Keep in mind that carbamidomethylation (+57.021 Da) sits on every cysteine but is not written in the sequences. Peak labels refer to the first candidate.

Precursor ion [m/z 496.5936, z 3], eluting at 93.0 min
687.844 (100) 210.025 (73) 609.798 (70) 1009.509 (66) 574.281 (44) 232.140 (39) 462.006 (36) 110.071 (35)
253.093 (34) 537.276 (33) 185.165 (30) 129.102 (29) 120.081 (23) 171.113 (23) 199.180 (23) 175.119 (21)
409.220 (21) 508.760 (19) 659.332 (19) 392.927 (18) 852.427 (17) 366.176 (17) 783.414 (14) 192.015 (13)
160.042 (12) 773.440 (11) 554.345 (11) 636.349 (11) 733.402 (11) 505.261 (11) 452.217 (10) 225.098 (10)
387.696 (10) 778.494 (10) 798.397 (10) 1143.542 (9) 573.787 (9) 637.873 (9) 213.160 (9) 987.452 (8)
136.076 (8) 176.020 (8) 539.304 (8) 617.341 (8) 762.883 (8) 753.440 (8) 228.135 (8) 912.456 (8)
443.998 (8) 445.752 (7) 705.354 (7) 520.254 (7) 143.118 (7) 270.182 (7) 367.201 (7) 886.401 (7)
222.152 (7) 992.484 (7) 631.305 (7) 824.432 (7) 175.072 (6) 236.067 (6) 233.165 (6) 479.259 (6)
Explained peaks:
  175.119 y1
  409.220 y3
  537.276 y4
  636.349 y5
  783.414 y6
  912.456 y7
  1009.509 y8
  505.261 y8^2
  573.787 y9^2
  631.305 y10^2
  687.844 y11^2
  479.259 b4
  705.354 b6
  852.427 b7
  520.254 y4-17
  992.484 y8-17
  199.180 a2
  824.432 a7
  366.176 internal IDH
  110.071 imm(H)
  120.081 imm(F)
Suggested sequence: IIDHPEFVQSFR, 99%
Modified residues: none | Calculated mass: 1486.7569 Da | Mass error: +1.4 ppm | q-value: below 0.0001 | Source protein: Pyoverdine synthetase D (pvdD, Q9I182)

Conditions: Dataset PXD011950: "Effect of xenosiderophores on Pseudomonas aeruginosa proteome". The sample comes from Pseudomonas aeruginosa PAO1. The study asks how Pseudomonas aeruginosa changes its proteome when it senses siderophores made by other microbes (xenosiderophores). PAO1 was grown under iron starvation with or without different xenosiderophores, and cell lysates were analysed by shotgun proteomics in biological triplicates. Sample conditions: strain: PAO1; material: cell lysate; medium: iron-starvation medium. Digestion of the proteins employed trypsin. MS/MS acquired on Q Exactive.